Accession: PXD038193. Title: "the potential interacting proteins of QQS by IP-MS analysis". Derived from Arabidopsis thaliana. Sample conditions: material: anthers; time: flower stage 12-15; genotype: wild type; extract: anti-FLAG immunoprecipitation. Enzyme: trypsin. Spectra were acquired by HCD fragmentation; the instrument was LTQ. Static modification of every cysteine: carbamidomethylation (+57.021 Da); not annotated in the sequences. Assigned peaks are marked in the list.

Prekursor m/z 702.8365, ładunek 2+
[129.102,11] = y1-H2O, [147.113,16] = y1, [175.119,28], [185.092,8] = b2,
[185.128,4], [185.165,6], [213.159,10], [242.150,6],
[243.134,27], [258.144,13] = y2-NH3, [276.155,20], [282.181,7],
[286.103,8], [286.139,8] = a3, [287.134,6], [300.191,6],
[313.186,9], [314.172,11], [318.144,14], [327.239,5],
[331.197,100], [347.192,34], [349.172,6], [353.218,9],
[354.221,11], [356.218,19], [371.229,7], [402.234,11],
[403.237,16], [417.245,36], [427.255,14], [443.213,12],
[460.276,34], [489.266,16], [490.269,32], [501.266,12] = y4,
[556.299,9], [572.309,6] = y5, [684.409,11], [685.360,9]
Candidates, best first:
#1 PSEQEYVAPEQK (0.80)